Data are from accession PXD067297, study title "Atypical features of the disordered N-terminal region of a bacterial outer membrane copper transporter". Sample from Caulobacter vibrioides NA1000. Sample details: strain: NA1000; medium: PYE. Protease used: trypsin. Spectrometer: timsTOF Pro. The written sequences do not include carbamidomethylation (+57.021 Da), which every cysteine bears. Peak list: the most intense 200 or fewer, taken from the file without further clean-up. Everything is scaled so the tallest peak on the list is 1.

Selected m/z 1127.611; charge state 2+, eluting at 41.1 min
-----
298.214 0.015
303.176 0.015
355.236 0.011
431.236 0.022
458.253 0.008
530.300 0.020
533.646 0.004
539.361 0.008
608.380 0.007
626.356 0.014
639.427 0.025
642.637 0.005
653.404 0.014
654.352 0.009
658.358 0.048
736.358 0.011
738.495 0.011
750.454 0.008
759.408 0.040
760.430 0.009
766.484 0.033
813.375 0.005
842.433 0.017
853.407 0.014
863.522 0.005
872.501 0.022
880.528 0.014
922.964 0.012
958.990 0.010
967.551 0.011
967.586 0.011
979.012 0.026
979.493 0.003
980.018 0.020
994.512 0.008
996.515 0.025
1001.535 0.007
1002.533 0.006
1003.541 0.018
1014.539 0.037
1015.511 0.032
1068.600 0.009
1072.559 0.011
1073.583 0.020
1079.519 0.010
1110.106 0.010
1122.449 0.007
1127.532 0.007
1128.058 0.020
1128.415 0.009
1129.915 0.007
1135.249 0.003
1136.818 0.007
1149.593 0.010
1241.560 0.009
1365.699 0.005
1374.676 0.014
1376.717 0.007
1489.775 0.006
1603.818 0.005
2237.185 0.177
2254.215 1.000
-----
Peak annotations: b3 = 298.214 | y2 = 303.176 | y3 = 431.236 | y4 = 530.300 | b5 = 539.361 | b6 = 653.404 | y5 = 658.358 | y13-NH3++ = 736.358 | y6 = 759.408 | b7 = 766.484 | y7 = 872.501 | b8 = 880.528 | b9 = 967.551 | y17++ = 979.012 | y8 = 1001.535 | y8 iso1 = 1002.533 | y18++ = 1014.539 | b10 = 1068.600 | y9 = 1072.559 | b13-NH3 = 1365.699 | y12 = 1374.676 | precursor = 2254.215
Candidates, best first:
#1 LIALQNLNSTNAELTQVQQR, probability 99%
Theoretical neutral mass: 2253.2077 Da
Intensity explained: 70%
Neutral mass: 2253.207 Da
Peptide ends: one end was not made by the enzyme
Stretches of unproven order: L4-Q5, Q19-R20